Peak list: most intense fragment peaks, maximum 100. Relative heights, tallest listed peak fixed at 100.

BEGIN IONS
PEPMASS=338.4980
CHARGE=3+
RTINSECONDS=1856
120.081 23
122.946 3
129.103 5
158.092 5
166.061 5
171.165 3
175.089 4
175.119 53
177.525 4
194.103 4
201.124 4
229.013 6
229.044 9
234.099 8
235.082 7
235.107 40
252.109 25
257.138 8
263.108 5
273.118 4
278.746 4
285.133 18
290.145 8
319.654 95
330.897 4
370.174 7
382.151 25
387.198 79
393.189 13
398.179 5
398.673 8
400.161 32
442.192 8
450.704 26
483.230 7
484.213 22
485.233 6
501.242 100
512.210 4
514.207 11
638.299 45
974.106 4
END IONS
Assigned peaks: y1 +R (175.12), y2 +D (290.15), y3 +P (387.20), y3^2 (194.10), y4 +N (501.24), y5 +H (638.30), y5^2 (319.65), y6^2 +F (393.19), y7^2 +D (450.70), y1-17 (158.09), y2-17 (273.12), y3-17 (370.17), y4-18 (483.23), y4-17 (484.21), y7-17^2 (442.19), a2 (201.12), HN internal (252.11), FH-28 internal (257.14), FH internal (285.13), DFH internal (400.16), DFHN internal (514.21), Imm-F (120.08)
Leading candidate: IDFHNPDR
How sure: 99%
Next best: -
Chemical formula: C44H64N14O14; Calculated mass: 1012.4726 Da; Precursor error: -0.5 ppm; Bond coverage: 7 of 7; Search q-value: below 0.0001; Precursor neutral mass: 1012.472 Da

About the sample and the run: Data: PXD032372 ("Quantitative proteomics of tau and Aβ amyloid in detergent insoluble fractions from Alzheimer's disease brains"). Sampled organism(s): Homo sapiens. The sample: material: frontal cortex; clinical group: Alzheimer's disease. Peptides were generated by digestion with trypsin. Instrument: Orbitrap Eclipse; fragmentation: HCD.